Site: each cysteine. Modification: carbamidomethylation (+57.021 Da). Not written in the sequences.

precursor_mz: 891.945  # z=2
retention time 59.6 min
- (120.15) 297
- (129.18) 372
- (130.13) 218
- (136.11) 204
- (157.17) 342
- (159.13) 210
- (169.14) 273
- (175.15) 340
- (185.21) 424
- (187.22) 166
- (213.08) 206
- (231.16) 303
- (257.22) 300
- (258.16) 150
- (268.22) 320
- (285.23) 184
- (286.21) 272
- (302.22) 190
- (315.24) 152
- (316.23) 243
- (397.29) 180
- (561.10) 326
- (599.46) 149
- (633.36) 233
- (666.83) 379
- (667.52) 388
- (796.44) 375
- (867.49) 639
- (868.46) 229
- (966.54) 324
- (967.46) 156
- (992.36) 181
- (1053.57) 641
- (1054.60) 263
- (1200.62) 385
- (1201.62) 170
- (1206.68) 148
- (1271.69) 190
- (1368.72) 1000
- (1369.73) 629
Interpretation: AITEPAFSVAYANLCR
Posterior probability: 0.99
Modified residues: only the fixed ones
Molecular formula: C79H123N21O24S
Backbone bonds with an ion: 11 of 15
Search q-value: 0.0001
Protein: MIF4G domain-containing protein (A0A913XH58)
Protein's organism: Exaiptasia diaphana
Order not shown by the fragments: A1-I2, A12-C15
What each peak is: 1368.72 [y12]; 1053.57 [y9]; 867.49 [y7]; 1369.73 [y12 isotope]; 185.21 [b2]; 1200.62 [y10]; 796.44 [y6]; 157.17 [a2 or y1-H2O]; 175.15 [y1]; 966.54 [y8]; 268.22 [b3-H2O]; 120.15 [imm F]; 286.21 [b3]; 1054.60 [y9 isotope]; 633.36 [y5]; 868.46 [y7 isotope]; 136.11 [imm Y]; 1271.69 [y11]; 397.29 [b4-H2O]; 1201.62 [y10 isotope]; 967.46 [y8 isotope]

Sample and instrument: The sample material stems from Exaiptasia diaphana. The sample: material: host tissue fraction (symbionts removed). Peptides were generated by digestion with trypsin. MS2 spectra: HCD, acquired on Orbitrap Fusion Lumos. Low-resolution MS/MS; allow 0.5 m/z on fragment masses.